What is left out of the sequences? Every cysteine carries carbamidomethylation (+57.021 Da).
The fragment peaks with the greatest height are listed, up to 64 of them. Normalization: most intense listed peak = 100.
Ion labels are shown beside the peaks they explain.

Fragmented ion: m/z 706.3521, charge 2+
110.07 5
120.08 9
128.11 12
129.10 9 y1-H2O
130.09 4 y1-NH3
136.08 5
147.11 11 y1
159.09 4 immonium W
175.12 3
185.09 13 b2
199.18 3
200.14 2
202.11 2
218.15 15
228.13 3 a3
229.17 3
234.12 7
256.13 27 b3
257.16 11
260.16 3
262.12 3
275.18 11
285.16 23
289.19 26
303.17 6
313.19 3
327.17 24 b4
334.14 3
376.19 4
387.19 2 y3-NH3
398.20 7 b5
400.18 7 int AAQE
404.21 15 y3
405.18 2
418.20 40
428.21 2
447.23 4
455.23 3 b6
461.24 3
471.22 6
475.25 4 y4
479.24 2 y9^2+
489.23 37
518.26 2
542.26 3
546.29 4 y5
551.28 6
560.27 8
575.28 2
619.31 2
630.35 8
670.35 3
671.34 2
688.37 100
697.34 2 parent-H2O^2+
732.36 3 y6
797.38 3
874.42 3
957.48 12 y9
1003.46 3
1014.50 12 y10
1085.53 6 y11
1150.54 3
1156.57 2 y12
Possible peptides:
  (+42.01)-AAAAAGPGAWAAQEK (confidence 0.99)
Modifications: acetylation on the N-terminus
Chemical formula: C62H94N18O20
Theoretical neutral mass: 1410.6892 Da
Mass error: +0.3 ppm
Source protein: Vacuolar fusion protein CCZ1 homolog (Ccz1, Q8C1Y8)
Protein's organism: Mus musculus
Precursor neutral mass: 1410.690 Da

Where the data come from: This sample is of Mus musculus origin. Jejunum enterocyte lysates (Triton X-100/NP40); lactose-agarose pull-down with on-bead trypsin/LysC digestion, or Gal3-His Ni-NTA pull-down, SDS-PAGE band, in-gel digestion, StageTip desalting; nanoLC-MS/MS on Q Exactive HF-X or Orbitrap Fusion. Experimental condition: strain: C57BL/6; material: jejunum enterocytes. Peptides were generated by digestion with trypsin. Acquired with HCD fragmentation.